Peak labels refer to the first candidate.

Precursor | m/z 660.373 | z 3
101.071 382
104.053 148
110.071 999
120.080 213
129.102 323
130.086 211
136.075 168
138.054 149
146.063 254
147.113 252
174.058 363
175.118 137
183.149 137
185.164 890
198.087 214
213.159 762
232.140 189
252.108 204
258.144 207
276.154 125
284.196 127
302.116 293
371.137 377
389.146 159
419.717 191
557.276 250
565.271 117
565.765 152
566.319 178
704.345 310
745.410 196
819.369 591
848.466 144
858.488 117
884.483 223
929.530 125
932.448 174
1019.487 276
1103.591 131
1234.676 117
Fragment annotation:
imm. H 110.071
y1-18 129.102
y1-17 130.086
y1 147.113
a2 185.164
b2 213.159
internal HN 252.108
y2-18 258.144
y2 276.154
b3 284.196
y7 745.410
y16^2 848.466
y8 858.488
y9 929.530
y12 1234.676
Candidate: VLAPLHNPAHALGIEAVEK, 90%
Elemental formula: C90H147N25O25; Theoretical neutral mass: 1978.1000 Da; Explained intensity: 45%; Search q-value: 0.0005; Neutral mass: 1978.097 Da

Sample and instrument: Digestion of the proteins employed trypsin. Measured on Q Exactive (HCD).